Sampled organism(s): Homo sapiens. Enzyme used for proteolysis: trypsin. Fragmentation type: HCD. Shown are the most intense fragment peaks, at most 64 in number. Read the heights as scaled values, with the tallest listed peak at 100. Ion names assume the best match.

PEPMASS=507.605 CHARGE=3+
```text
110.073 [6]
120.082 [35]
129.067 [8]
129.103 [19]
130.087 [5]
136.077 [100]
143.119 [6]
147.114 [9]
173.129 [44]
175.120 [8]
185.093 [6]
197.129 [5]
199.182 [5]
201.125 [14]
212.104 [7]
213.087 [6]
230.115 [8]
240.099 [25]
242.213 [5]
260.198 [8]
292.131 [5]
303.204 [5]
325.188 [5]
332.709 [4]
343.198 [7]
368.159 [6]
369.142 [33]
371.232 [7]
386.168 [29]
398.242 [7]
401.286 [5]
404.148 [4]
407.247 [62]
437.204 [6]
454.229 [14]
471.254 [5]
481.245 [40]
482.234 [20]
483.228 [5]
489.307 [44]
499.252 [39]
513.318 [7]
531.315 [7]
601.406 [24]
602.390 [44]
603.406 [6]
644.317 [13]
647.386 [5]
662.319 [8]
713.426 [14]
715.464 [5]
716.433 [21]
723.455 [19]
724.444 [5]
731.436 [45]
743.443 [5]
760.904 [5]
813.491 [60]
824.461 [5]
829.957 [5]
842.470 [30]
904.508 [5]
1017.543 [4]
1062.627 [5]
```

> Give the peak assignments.
y1+ (147.11) | y2+ (260.20) | y4+ (489.31) | y5+ (602.39) | y6+ (731.44) | b3+ (386.17) | b4+ (499.25) | b5+ (662.32) | y1-H2O+ (129.10) | y1-NH3+ (130.09) | y3-NH3+ (371.23) | y6-H2O+ (713.43) | y7-NH3+ (842.47) | b2-NH3+ (240.10) | b3-H2O+ (368.16) | b3-NH3+ (369.14) | b4-H2O+ (481.25) | b4-NH3+ (482.23) | b5-H2O+ (644.32) | parent++ (760.90) | int TQ-H2O (212.10) | int TQ (230.12) | int YQ (292.13) | int LTQ-H2O (325.19) | int LTQ (343.20) | imm. Y (136.08)

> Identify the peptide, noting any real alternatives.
{"QQEIYQELTQLK": "firm, 99%"}

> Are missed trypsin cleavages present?
No missed sites.